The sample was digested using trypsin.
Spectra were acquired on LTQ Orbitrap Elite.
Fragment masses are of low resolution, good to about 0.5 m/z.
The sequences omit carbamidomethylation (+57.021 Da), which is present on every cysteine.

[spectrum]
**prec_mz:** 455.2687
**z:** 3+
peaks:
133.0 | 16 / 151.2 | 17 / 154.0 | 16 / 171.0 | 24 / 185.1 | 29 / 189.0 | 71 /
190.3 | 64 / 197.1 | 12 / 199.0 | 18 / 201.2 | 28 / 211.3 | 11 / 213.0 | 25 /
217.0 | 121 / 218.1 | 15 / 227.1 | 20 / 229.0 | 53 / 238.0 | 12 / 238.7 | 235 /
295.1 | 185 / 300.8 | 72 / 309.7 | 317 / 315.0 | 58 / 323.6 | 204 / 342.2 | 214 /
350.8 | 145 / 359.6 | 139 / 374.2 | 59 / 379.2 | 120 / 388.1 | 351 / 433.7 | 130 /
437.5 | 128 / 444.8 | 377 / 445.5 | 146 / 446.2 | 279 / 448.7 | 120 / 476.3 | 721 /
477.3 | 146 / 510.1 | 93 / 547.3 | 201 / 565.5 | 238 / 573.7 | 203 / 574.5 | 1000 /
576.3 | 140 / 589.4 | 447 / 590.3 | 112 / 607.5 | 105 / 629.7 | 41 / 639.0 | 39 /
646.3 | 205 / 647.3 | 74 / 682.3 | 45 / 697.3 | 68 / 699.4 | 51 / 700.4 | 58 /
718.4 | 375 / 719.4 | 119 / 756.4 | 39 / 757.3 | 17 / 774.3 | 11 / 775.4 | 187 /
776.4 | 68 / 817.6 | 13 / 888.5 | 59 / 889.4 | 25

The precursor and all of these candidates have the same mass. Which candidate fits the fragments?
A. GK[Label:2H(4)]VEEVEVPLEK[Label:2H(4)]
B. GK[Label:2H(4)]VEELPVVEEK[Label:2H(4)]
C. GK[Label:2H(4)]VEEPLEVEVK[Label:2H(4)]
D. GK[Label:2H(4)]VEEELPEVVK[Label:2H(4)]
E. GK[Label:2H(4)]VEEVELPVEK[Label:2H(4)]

It is E, GK[Label:2H(4)]VEEVELPVEK[Label:2H(4)]. In terms of matched b and y ions, the counts are 15 for A, 7 for B, 7 for C, 5 for D and 18 for E.

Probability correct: 99%
Peak assignments: 476.3 [y(4)], 589.4 [y(5)], 444.8 [b(8)(2+)], 718.4 [y(6)], 388.1 [b(7)(2+)], 238.7 [y(4)(2+)], 646.3 [b(6)], 323.6 [b(6)(2+)], 547.3 [b(5)], 775.4 [b(7)], 295.1 [y(5)(2+)], 477.3 [y(4) M+1], 350.8 [y(6)-18(2+)], 359.6 [y(6)(2+)], 379.2 [y(3)], 719.4 [y(6) M+1], 590.3 [y(5) M+1], 607.5 [b(11)(2+)], 647.3 [b(6) M+1], 776.4 [b(7) M+1], 888.5 [b(8)], 889.4 [b(8) M+1], 817.6 [y(7)]